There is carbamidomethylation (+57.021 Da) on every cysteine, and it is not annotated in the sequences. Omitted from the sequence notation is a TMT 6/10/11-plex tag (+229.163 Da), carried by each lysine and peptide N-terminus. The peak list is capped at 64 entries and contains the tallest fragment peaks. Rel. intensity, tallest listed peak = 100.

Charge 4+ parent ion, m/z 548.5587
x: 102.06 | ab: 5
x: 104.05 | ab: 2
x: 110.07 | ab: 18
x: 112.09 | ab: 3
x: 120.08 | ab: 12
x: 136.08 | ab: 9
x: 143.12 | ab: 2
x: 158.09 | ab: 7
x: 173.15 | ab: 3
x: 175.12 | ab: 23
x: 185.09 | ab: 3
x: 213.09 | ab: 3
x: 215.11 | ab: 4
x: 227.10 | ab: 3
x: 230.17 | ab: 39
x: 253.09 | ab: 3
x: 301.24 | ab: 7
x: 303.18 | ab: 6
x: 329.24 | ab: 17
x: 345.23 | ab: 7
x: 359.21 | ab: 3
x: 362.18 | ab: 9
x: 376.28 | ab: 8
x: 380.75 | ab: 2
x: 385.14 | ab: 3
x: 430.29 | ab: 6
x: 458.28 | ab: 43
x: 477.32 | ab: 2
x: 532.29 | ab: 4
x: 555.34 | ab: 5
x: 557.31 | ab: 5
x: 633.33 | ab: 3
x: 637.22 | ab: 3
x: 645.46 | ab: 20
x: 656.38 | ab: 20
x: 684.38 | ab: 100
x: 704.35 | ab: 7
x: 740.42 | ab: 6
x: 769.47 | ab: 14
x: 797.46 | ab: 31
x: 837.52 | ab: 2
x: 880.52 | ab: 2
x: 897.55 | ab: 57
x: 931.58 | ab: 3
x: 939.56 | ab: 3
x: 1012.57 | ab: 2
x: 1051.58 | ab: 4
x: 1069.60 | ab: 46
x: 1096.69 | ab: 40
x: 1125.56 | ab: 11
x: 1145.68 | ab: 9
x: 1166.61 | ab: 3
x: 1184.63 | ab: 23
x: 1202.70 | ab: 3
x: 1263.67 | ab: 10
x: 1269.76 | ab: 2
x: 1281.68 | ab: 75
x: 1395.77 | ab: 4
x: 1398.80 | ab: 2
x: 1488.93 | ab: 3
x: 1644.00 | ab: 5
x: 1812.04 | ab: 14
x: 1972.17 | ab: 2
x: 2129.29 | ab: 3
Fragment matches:
- imm. E, 102.06
- imm. H, 110.07
- imm. R-NH3, 112.09
- y(1)-NH3, 158.09
- y(1), 175.12
- PD-CO internal, 185.09
- PD internal, 213.09
- EP internal, 227.10
- tag ion, 230.17
- DH internal, 253.09
- a(1), 301.24
- b(1), 329.24
- y(4)++, 380.75
- PDGD internal, 385.14
- a(2), 430.29
- b(2), 458.28
- b(3), 555.34
- PDGDHD internal, 637.22
- y(3), 645.46
- a(4), 656.38
- b(4), 684.38
- a(5), 769.47
- b(5), 797.46
- y(5)-NH3, 880.52
- y(5), 897.55
- y(6), 1012.57
- y(7)-H2O, 1051.58
- y(7), 1069.60
- y(8)-H2O, 1166.61
- y(8), 1184.63
- y(9)-H2O, 1263.67
- y(9), 1281.68
Rank 1: VEPEILPDGDHDLKR
P(correct): 0.99
Could also be: none in contention
Chemical formula: C91[13C]8H161N23[15N]2O30 | Intensity explained: 75% | Peptide ends: one end was not made by the enzyme | Residues whose order the peaks leave open: L13-K14

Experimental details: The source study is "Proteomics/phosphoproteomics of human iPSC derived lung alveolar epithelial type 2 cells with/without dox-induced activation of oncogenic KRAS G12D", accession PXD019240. This sample is of Homo sapiens origin. The protein sample was treated with trypsin for digestion. Recorded on Q Exactive HF-X. Fragments with a clear isotope pattern were recalculated as singly charged ions.